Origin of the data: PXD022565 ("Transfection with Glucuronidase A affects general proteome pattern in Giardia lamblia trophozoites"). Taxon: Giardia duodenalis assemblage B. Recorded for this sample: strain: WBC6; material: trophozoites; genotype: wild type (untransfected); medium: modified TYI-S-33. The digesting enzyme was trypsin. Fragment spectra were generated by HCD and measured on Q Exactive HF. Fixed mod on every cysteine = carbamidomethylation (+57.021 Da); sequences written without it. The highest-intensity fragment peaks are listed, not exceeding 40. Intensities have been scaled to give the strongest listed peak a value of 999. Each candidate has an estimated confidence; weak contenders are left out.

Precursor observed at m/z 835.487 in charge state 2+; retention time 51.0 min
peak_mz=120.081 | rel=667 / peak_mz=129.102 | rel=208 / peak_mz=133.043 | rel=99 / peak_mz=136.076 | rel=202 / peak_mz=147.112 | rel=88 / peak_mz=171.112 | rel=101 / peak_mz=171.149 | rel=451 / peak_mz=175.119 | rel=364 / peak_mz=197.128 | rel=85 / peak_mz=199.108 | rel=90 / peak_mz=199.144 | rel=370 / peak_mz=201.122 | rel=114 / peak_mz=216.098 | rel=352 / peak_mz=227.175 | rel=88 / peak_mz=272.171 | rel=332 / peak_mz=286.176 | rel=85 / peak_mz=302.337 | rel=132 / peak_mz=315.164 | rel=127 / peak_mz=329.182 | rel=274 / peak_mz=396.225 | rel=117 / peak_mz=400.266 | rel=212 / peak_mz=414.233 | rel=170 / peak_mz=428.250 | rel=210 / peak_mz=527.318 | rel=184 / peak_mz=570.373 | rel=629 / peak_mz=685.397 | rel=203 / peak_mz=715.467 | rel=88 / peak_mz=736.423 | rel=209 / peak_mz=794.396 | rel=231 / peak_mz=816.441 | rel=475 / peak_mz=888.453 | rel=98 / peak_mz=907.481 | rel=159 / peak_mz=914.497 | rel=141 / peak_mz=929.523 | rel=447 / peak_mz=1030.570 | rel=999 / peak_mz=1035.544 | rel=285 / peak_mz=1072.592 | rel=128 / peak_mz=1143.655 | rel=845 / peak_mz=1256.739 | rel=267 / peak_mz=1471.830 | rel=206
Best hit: VVSQLLTLMDGIKPR
ID confidence: secure
Mods: none
Monoisotopic mass: 1668.9597 Da
Share of listed intensity explained: 73%
Bonds covered: 12 of 14
Neutral mass: 1668.959 Da
Order not fixed by the main ion series: G11-I12
Interpreted peaks: 175.119 (y1 +R) | 272.171 (y2 +P) | 400.266 (y3 +K) | 570.373 (y5 +GI) | 685.397 (y6 +D) | 816.441 (y7 +M) | 929.523 (y8 +L) | 1030.570 (y9 +T) | 1143.655 (y10 +L) | 1256.739 (y11 +L) | 1471.830 (y13 +SQ) | 736.423 (y13++) | 199.144 (b2 +VV) | 286.176 (b3 +S) | 414.233 (b4 +Q) | 527.318 (b5 +L) | 396.225 (b4-H2O) | 171.149 (a2) | 171.112 (int. GI) | 216.098 (int. SQ) | 227.175 (int. LL) | 315.164 (int. VSQ) | 329.182 (int. SQL) | 428.250 (int. VSQL)